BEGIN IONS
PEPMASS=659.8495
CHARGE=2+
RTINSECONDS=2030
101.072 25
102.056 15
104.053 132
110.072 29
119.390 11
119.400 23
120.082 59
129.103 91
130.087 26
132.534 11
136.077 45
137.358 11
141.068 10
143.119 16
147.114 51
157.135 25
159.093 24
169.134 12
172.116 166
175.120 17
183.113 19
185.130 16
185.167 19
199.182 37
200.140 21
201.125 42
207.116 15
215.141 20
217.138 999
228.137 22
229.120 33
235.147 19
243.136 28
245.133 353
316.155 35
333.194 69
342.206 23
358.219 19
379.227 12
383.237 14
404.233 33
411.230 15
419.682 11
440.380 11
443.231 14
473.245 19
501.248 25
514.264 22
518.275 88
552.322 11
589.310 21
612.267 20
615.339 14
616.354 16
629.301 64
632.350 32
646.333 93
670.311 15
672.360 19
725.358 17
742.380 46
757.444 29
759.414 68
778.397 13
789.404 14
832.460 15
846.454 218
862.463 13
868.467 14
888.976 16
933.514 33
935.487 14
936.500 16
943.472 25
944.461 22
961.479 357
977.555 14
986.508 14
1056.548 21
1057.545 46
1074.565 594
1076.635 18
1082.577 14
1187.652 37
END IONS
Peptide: MILDSLQNAWK (very strong)
Formula: C59H95N15O17S | Monoisotopic mass: 1317.6751 Da | Explained intensity: 75% | Backbone bonds with an ion: 10 of 10 | Protein's organism: Acididesulfobacillus acetoxydans | Observed mass: 1317.684 Da
Assignments: {"101.07": "imm. Q", "104.05": "imm. M", "129.10": "y1-H2O", "130.09": "y1-NH3", "147.11": "y1", "159.09": "imm. W", "183.11": "internal SL-H2O", "201.13": "internal SL", "217.14": "a2", "229.12": "internal LD", "245.13": "b2", "316.16": "internal LDS", "333.19": "y2", "342.21": "internal ILD", "358.22": "b3", "404.23": "y3", "443.23": "internal SLQN", "473.25": "b4", "501.25": "y4-NH3", "518.28": "y4", "646.33": "y5", "759.41": "y6", "846.45": "y7", "943.47": "y8-H2O", "944.46": "y8-NH3", "961.48": "y8", "986.51": "b9", "1056.55": "y9-H2O", "1057.55": "y9-NH3", "1074.57": "y9", "1187.65": "y10"}

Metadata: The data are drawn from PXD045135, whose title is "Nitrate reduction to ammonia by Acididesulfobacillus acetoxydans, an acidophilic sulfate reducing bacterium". The origin of the sample is Acididesulfobacillus acetoxydans. Sample details: strain: DSM 29876; material: cells; medium: anoxic basal medium with glycerol and yeast extract; time: mid-exponential phase; treatment: nitrate as electron acceptor (20 mM nitrate). The proteins underwent trypsin digestion. How were the spectra acquired? On Orbitrap Exploris 480, using HCD.